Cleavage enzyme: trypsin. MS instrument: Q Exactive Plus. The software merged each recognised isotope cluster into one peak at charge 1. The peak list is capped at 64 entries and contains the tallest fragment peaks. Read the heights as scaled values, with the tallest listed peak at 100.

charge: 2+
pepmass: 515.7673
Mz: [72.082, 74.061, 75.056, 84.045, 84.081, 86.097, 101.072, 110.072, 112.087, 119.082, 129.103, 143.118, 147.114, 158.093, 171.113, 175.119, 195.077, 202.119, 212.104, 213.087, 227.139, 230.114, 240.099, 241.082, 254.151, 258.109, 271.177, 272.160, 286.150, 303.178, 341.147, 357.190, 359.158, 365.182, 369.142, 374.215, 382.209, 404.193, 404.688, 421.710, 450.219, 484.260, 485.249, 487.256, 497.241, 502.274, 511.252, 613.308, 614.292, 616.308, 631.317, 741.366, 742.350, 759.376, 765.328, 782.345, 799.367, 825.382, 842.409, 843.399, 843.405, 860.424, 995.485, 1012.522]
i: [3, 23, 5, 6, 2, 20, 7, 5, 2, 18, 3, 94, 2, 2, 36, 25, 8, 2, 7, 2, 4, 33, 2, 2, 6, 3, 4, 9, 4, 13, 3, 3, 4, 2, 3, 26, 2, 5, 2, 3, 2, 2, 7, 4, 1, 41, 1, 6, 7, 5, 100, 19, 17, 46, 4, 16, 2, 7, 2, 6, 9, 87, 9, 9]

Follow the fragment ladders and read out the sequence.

Precursor m/z 515.7673 at 2+ works out to 1029.520 Da neutral mass.

y ions read from the C-terminal end; the starting point is water plus a proton (19.018):
y1 175.119: +156.101 = R
y2 303.178: +128.059 = Q
y3 374.215: +71.037 = A
y4 502.274: +128.059 = Q
y5 631.317: +129.043 = E
y6 759.376: +128.059 = Q
y7 860.424: +101.048 = T
The last y ion falls 170.10 short of MH+, which corresponds to a gap that fits A + V, or G + L/I (order open)

The b series goes from the N-terminus, and its starting value is a proton (1.007):
b2 171.113: +170.106 = a gap that fits A + V, or G + L/I (order open)
b3 272.160: +101.047 = T

Partial sequence: (170.106 Da)TQEQAQR.

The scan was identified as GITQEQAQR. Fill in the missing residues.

- GI: calculated 170.106, observed 170.106
Whole peptide: calculated 1029.520 Da, measured 1029.520.

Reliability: 0.99
Matched peaks:
Imm-T: 74.061
Imm-E-H2O: 84.045
Imm-L/I: 86.097
Imm-Q: 101.072
Imm-R-NH3: 112.087
a2+: 143.118
y1-NH3+: 158.093
b2+: 171.113
y1+: 175.119
int TQ-CO: 202.119
int TQ-H2O: 212.104
int TQ: 230.114
int QE-H2O: 240.099
b3-H2O+: 254.151
int QE: 258.109
b3+: 272.160
y2-NH3+: 286.150
y2+: 303.178
int TQE-H2O: 341.147
y3-NH3+: 357.190
int TQE: 359.158
y3+: 374.215
b4-H2O+: 382.209
y7-H2O++: 421.710
y4-H2O+: 484.260
y4-NH3+: 485.249
y8++: 487.256
y4+: 502.274
b5-H2O+: 511.252
y5-H2O+: 613.308
y5-NH3+: 614.292
y5+: 631.317
y6-H2O+: 741.366
y6-NH3+: 742.350
y6+: 759.376
y7-H2O+: 842.409
y7-NH3+: 843.399
y7+: 860.424